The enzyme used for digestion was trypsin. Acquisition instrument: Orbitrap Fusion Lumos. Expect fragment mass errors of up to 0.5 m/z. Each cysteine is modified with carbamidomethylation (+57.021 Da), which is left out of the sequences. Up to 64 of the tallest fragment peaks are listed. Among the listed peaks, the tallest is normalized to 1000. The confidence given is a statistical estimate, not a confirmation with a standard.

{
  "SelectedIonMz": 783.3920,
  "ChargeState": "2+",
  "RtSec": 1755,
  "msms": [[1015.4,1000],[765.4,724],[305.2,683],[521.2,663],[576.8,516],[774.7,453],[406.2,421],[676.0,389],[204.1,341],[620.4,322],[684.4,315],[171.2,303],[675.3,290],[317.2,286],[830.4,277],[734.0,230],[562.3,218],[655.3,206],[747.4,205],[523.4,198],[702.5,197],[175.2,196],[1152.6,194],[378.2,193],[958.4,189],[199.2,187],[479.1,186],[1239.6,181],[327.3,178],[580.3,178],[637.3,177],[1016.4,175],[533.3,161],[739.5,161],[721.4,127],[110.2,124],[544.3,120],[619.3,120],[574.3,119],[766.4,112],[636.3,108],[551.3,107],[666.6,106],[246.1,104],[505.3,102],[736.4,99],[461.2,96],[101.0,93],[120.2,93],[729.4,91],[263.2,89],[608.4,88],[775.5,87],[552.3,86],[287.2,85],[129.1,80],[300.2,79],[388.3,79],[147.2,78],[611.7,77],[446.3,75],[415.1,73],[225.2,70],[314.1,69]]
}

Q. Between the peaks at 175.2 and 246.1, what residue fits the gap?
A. Here the gap is 70.9, a match for alanine (A) with its residue mass of 71.0.

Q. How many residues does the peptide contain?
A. It has 14 residues.

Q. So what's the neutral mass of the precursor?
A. First m/z − 1.00728, then × 2: 1564.769 Da.

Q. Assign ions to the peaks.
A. [(175.2, "y(1)"), (246.1, "y(2)"), (317.2, "y(3)"), (446.3, "y(4)"), (574.3, "y(5)"), (702.5, "y(6)"), (830.4, "y(7)"), (958.4, "y(8)"), (1015.4, "y(9)"), (1152.6, "y(10)"), (576.8, "y(10)++"), (1239.6, "y(11)"), (620.4, "y(11)++"), (684.4, "y(12)++"), (734.0, "y(13)++"), (199.2, "b(2)"), (327.3, "b(3)"), (551.3, "b(5)"), (608.4, "b(6)"), (736.4, "b(7)"), (300.2, "y(3)-NH3"), (533.3, "b(5)-H2O"), (171.2, "a(2)"), (523.4, "a(5)"), (580.3, "a(6)"), (774.7, "precursor-H2O++"), (110.2, "imm H"), (1016.4, "y(9) isotope")]

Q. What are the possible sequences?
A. VVQSHGQQQQEAAR (almost certain, 99%)

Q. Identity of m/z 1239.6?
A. m/z 1239.6 is labelled y(11), which refers to the last 11 residues (SHGQQQQEAAR), charge 1+.

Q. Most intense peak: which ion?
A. The ion observed at m/z 1015.4 is y(9). It represents the last 9 residues (GQQQQEAAR), charge 1+.

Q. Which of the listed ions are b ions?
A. b2, b3, b5, b6 and b7.

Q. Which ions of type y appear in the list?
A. y1, y2, y3, y4, y5, y6, y7, y8, y9, y10, y11, y12 and y13.